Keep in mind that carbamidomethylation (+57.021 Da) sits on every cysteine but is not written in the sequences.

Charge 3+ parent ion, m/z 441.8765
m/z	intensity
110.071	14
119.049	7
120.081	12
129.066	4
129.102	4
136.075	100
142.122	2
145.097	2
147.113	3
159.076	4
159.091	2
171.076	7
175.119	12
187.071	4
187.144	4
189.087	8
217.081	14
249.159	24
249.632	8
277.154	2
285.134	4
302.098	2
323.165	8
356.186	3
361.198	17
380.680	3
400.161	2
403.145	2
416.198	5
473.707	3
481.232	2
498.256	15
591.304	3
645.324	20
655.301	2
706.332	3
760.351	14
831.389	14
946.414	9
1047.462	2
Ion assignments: 175.119 -> y1, 361.198 -> y2, 498.256 -> y3, 249.632 -> y3^2+, 645.324 -> y4, 323.165 -> y4^2+, 760.351 -> y5, 380.680 -> y5^2+, 831.389 -> y6, 416.198 -> y6^2+, 946.414 -> y7, 473.707 -> y7^2+, 1047.462 -> y8, 277.154 -> b2, 481.232 -> y3-NH3, 249.159 -> a2, 159.076 -> internal DA-CO, 187.071 -> internal DA, 189.087 -> internal TD-CO, 217.081 -> internal TD, 285.134 -> internal FH, 302.098 -> internal DAD, 400.161 -> internal DFH, 403.145 -> internal TDAD, 110.071 -> immonium H, 120.081 -> immonium F, 136.075 -> immonium Y, 159.091 -> immonium W
Possible sequences:
1) YLTDADFHWR (almost certain, 99%)
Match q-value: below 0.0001 | Protein match: RMDN3 (MEDL_47983, A0A8S3TVW5) | Protein positions: 142-151 | Precursor neutral mass: 1322.608 Da | Residues the ladder does not order: Y1-L2

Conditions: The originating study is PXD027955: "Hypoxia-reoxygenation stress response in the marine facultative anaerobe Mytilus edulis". The specimen is from Mytilus edulis. Sample details: material: digestive gland mitochondria; extract: phosphoprotein enrichment; treatment: hypoxia-reoxygenation (10 min anoxia, 15 min reoxygenation). Digestion enzyme: trypsin. Instrument of acquisition: Q Exactive.